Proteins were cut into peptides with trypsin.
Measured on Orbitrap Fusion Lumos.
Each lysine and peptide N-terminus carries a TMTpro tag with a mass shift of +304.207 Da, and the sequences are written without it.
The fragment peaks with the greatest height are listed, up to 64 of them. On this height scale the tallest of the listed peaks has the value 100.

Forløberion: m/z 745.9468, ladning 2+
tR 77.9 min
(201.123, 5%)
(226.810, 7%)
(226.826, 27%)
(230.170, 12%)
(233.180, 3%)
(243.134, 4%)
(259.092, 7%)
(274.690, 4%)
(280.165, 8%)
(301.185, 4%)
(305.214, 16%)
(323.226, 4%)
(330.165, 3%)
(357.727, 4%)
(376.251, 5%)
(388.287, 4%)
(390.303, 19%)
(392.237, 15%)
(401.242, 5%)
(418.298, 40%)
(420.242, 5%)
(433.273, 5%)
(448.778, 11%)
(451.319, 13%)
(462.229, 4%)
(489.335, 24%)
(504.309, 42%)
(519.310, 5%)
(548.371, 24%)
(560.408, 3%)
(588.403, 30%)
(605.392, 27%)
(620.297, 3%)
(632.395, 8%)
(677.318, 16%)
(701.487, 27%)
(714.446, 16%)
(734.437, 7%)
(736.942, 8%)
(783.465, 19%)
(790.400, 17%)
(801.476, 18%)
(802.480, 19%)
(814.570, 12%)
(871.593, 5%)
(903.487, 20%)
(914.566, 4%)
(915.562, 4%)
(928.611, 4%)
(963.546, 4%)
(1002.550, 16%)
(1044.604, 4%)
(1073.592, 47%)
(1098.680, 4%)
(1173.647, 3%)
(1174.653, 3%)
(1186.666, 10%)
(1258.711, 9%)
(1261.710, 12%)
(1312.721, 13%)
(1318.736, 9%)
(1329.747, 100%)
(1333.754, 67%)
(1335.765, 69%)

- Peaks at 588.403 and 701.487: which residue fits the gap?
  Subtraction gives 113.084, which matches the residue mass of leucine or isoleucine (L/I) (113.084).

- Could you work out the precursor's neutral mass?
  M = (m/z − 1.00728) × 2 = 1489.879 Da.

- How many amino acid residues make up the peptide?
  Length: 12 residues.

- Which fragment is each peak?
  462.229 [y4], 620.297 [y6 +GT], 677.318 [y7 +G], 790.400 [y8 +L], 903.487 [y9 +L], 1002.550 [y10 +V], 1073.592 [y11 +A], 418.298 [b1 +I], 489.335 [b2 +A], 588.403 [b3 +V], 701.487 [b4 +L], 814.570 [b5 +L], 871.593 [b6 +G], 928.611 [b7 +G], 1098.680 [b9-H2O], 390.303 [a1], 560.408 [a3], 736.942 [precursor-H2O++], 305.214 [cleaved tag]

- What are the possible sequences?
  IAVLLGGTSAER, almost certain
Probable co-eluting peptide: AGAPLSIEEVDLEGPK (3+, m/z 745.09): 433.273 [b2], 451.319 [y1], 504.309 [b3], 548.371 [y2], 605.392 [y3], 714.446 [b5], 734.437 [y4], 801.476 [b6], 914.566 [b7]